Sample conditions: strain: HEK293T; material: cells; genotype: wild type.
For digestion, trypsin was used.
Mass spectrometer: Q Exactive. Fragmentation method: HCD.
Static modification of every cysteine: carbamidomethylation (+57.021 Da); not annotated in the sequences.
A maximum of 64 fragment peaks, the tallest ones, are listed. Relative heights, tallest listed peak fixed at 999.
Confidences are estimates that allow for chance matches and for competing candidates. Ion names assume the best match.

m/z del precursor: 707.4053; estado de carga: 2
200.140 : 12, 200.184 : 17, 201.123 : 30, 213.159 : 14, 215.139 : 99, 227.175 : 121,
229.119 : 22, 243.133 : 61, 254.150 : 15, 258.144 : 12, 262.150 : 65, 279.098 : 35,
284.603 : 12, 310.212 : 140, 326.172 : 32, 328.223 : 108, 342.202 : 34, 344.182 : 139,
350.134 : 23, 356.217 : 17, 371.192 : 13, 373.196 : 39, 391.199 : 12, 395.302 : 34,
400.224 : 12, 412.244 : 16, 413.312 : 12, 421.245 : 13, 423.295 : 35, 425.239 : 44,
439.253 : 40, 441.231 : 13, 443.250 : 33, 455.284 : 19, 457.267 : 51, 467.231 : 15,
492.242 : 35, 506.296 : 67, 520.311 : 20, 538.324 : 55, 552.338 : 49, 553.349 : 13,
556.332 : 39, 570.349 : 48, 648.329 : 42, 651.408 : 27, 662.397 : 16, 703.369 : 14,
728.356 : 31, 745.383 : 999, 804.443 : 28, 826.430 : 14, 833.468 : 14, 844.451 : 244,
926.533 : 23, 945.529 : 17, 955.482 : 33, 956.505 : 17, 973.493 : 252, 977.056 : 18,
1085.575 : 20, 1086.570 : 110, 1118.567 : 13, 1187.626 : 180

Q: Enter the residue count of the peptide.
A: Its length is 13 residues.

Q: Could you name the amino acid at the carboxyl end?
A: R (arginine).

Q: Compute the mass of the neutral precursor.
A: The m/z less the proton mass (1.00728), all multiplied by 2, is 1412.796 Da.

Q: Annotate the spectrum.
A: 201.123 (internal VT), 215.139 (internal LT), 227.175 (b2), 229.119 (internal EV), 243.133 (internal LE), 254.150 (internal VPG), 258.144 (internal GVT), 262.150 (y2), 310.212 (b3-H2O), 326.172 (internal EVP), 328.223 (b3), 342.202 (internal LEV), 344.182 (internal TLE), 373.196 (y7²⁺), 423.295 (b4-H2O), 439.253 (internal LEVP), 443.250 (internal TLEV), 457.267 (internal LTLE), 492.242 (y4), 552.338 (b5-H2O), 570.349 (b5), 648.329 (y6), 651.408 (b6-H2O), 728.356 (y7-NH3), 745.383 (y7), 844.451 (y8), 955.482 (y9-H2O), 973.493 (y9), 1086.570 (y10), 1187.626 (y11)

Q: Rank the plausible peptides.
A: LLTLEVPGVTESR (prob. 99%)